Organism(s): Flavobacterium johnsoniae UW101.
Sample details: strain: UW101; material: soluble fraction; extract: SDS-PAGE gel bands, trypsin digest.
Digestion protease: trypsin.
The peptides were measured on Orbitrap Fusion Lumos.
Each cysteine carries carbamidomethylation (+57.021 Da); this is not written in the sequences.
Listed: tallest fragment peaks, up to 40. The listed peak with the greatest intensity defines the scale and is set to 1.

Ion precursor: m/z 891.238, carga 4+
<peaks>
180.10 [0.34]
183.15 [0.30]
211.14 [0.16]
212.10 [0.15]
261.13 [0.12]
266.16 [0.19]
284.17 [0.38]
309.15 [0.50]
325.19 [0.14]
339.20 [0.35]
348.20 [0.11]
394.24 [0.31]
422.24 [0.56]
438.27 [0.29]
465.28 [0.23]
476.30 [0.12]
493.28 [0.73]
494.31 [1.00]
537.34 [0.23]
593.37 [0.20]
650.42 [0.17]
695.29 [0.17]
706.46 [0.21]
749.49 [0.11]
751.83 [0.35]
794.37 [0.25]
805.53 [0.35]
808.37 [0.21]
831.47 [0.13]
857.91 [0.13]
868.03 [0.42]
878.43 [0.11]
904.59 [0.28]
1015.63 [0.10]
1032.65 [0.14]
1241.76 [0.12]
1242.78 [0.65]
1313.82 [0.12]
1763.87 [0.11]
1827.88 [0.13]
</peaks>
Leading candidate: LM(ox)GALIM(ox)THSDDQGLVLPPNLAPIQVVIVPIHK - 90%
Elemental formula: C161H269N41O45S2
Monoisotopic mass: 3560.9463 Da
Share of listed intensity explained: 82%
Cleavages seen: 14 of 32
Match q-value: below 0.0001
Taxon: Flavobacterium johnsoniae
Measured neutral mass: 3560.923 Da
Annotated peaks: 183.15 = internal-LP-CO; 211.14 = internal-LP; 212.10 = internal-PN; 261.13 = b2; 266.16 = y2-H2O; 284.17 = y2; 309.15 = internal-PPN; 325.19 = b4-CH4SO; 339.20 = internal-PIQ; 348.20 = internal-PIH; 422.24 = internal-LPPN; 438.27 = b5-CH4SO; 476.30 = y4-H2O; 493.28 = internal-PPNLA; 494.31 = y4; 537.34 = internal-PIQVV; 593.37 = y5; 650.42 = internal-PIQVVI; 706.46 = y6; 751.83 = b14²⁺; 805.53 = y7; 808.37 = b15²⁺; 857.91 = b16²⁺; 868.03 = y16²⁺; 904.59 = y8; 1015.63 = y9-NH3; 1032.65 = y9; 1242.78 = y11; 1313.82 = y12; 1827.88 = b17